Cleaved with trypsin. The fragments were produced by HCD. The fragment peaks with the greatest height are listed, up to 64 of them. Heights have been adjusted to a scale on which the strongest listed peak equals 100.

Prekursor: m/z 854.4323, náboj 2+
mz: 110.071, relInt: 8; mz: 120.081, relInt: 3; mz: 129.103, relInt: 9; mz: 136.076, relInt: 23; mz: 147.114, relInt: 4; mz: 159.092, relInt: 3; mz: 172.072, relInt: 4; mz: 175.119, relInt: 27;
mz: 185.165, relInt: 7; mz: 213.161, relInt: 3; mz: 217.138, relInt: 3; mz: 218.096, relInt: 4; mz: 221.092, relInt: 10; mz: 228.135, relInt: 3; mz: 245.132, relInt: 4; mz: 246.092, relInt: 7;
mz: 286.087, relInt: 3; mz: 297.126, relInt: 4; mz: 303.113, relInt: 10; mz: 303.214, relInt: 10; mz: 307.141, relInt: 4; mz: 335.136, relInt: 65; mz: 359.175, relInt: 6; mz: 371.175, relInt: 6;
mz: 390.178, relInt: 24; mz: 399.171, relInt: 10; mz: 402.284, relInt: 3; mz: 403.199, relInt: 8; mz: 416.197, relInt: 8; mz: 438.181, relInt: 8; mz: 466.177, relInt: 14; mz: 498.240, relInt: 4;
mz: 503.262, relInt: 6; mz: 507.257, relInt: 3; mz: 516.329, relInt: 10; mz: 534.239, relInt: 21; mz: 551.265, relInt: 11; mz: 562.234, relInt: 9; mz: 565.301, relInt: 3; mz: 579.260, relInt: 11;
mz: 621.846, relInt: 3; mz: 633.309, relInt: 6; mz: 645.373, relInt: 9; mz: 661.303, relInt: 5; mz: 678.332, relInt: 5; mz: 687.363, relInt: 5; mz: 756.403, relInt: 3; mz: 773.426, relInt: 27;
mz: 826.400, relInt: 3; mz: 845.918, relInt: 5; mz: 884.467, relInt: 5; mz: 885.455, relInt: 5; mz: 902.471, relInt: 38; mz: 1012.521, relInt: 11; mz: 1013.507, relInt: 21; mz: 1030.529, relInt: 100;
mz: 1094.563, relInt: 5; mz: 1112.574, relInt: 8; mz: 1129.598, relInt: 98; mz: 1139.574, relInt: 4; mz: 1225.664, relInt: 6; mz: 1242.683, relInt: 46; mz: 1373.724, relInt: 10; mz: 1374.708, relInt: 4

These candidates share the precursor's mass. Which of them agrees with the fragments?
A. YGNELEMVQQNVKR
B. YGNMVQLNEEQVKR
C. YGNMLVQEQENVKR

The answer is C.

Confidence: very high
Labelled peaks:
mz,ion
1030.529,y8
1129.598,y9
335.136,b3
1242.683,y10
902.471,y7
773.426,y6
175.119,y1
136.076,imm Y
1013.507,y8-17
466.177,b4
1012.521,y8-18
579.260,b5
551.265,a5
303.113,int GNM
303.214,y2
221.092,b2
516.329,y4
1373.724,y11
562.234,b5-17
645.373,y5
438.181,a4
1112.574,y9-17
416.197,int GNML
246.092,int NM
185.165,int LV-28
359.175,int NML
1225.664,y10-17
884.467,y7-18
661.303,b6-17
687.363,y11(2+)
678.332,b6
845.918,parent-17(2+)
172.072,int GN
245.132,int ML
307.141,a3
218.096,int NM-28
756.403,y6-17
507.257,y8-17(2+)
213.161,int LV
402.284,y3
621.846,y10(2+)
228.135,int VQ
565.301,y9(2+)
217.138,int ML-28